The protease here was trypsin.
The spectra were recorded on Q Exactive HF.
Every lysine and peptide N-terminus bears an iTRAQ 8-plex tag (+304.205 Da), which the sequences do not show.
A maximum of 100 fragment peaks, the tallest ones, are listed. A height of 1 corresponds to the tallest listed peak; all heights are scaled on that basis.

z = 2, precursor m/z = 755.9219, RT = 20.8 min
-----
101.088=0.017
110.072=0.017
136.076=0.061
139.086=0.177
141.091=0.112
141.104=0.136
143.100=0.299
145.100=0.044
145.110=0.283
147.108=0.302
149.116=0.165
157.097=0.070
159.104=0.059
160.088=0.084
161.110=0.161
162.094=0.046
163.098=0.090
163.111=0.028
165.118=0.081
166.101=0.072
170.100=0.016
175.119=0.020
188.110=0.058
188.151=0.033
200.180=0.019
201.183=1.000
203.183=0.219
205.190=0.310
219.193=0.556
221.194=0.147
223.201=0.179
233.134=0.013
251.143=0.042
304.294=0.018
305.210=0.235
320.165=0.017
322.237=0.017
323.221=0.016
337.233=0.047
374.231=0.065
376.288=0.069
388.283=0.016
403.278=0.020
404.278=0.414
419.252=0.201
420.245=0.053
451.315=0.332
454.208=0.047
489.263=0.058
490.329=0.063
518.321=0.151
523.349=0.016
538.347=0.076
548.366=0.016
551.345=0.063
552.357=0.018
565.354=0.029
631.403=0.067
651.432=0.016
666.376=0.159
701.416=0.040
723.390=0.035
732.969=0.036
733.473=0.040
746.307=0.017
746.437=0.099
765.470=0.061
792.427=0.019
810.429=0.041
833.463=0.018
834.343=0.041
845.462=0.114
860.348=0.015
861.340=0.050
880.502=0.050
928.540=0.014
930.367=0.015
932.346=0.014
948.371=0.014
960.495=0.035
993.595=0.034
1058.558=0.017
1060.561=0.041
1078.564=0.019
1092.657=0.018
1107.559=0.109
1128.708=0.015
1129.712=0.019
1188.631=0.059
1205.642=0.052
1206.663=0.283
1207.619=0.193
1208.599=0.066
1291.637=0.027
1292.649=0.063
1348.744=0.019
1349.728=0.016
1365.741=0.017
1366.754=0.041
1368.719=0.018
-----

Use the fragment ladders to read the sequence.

The precursor m/z of 755.9219 at charge 2+ translates to a neutral mass of 1509.829 Da.

y series, C-terminal end first, starting from the mass of water plus a proton (19.018):
y1 451.315: +432.297 = K(+304.21)
y2 538.347: +87.032 = S
y3 701.416: +163.069 = Y
y5 845.462: +144.046 = a gap that may be G + S (this step gives no order)
y6 960.495: +115.033 = D
y7 1107.559: +147.064 = F
From the last y ion to the intact peptide (MH+): 403.28 = V with the terminal +304.21

b ions, from the N-terminus, starting at a proton (1.007):
b1 404.278: +403.271 = V with the terminal +304.21
b2 551.345: +147.067 = F
b3 666.376: +115.031 = D
b4 723.390: +57.014 = G
b5 810.429: +87.039 = S
End of the b ladder to MH+ - H2O: 682.40 = residues not identified by this step

The spectrum is assigned to VFDGSYSK, calculated mass 1509.829 Da.

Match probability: 99%
Assigned peaks:
404.278,b1
451.315,y1
305.210,whole tag
666.376,b3
845.462,y5
1107.559,y7
538.347,y2
376.288,a1
551.345,b2
136.076,imm Y
810.429,b5
701.416,y3
723.390,b4
960.495,y6
792.427,b5-18
523.349,a2
Another precursor seems to contribute: NVIDSLNK (2+), giving b2 518.321, y2 565.354, b3 631.403, y4 765.470, b5 833.463, y5 880.502